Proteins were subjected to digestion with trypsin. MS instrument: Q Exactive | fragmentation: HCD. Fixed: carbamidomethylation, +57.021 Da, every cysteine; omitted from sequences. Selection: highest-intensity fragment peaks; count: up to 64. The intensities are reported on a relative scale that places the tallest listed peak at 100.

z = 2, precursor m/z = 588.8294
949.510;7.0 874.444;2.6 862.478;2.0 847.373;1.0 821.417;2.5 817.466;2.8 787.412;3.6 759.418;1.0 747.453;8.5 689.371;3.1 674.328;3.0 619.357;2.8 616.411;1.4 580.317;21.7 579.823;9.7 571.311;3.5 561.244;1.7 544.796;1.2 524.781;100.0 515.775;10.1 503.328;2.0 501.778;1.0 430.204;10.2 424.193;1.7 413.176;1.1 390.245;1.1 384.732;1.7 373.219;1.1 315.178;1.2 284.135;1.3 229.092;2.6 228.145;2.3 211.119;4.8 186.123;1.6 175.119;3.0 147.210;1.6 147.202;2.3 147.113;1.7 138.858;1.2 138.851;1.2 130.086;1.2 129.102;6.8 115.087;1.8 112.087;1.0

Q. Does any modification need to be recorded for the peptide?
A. No.

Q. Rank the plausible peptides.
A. ARSDMLLSRK
P(correct): 99%

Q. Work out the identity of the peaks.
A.
ion	m/z
Imm-R-NH3	112.087
y1-H2O	129.102
y1-NH3	130.086
y1	147.113
b2-NH3	211.119
b2	228.145
b3	315.178
y3-NH3	373.219
y3	390.245
b4-NH3	413.176
b4	430.204
y4	503.328
b9++	515.775
y9-NH3++	544.796
b5	561.244
p-H2O++	579.823
p-NH3++	580.317
y5	616.411
b6	674.328
y6	747.453
a7	759.418
b7	787.412
y7	862.478
b8	874.444
y8	949.510

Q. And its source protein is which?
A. Protein NipSnap homolog 2 (NIPSNAP2, O75323), residues 156 to 165.